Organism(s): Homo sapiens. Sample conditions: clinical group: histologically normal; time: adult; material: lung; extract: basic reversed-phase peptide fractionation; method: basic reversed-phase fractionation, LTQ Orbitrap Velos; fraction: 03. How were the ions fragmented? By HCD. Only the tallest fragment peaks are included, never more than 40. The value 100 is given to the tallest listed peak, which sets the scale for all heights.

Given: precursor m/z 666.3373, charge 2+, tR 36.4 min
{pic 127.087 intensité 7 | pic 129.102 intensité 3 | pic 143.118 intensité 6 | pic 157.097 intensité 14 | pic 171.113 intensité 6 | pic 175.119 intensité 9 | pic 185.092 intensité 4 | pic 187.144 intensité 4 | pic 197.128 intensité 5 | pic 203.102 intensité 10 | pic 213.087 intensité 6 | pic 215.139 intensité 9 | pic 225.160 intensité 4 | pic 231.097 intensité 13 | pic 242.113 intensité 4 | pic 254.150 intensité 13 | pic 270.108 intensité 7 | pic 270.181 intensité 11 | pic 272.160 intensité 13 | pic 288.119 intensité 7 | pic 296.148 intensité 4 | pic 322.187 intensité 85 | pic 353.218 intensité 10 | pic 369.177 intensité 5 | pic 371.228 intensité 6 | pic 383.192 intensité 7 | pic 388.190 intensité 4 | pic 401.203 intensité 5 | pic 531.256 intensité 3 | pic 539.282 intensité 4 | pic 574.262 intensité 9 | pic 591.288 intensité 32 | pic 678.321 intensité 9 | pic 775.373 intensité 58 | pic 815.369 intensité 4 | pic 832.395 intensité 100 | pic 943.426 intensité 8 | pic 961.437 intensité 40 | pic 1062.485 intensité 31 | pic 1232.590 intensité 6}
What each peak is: y1 +R 175.119; y2 +F 322.187; y5 +PGD 591.288; y6 +S 678.321; y7 +P 775.373; y7(2+) 388.190; y8 +G 832.395; y9 +E 961.437; y10 +T 1062.485; y12 +GL 1232.590; b2 +VG 157.097; b3 +L 270.181; b4 +T 371.228; y5-NH3 574.262; y8-NH3 815.369; y9-H2O 943.426; b4-H2O 353.218; b6-H2O 539.282; a2 129.102; int. GL-CO 143.118; int. GL 171.113; int. PS 185.092; int. LT-CO 187.144; int. LT-H2O 197.128; int. TE-CO 203.102; int. TE-H2O 213.087; int. LT 215.139; int. TE 231.097; int. GPS 242.113; int. GLT-H2O 254.150; int. PGD 270.108; int. GLT 272.160; int. TEG 288.119; int. GLTE 401.203
Best candidate: VGLTEGPSPGDFR
Conf.: confident, 99%
Mods: none | Chemical formula: C58H90N16O20 | Monoisotopic mass: 1330.6517 Da | Bonds covered: 10 of 12 | Precursor neutral mass: 1330.660 Da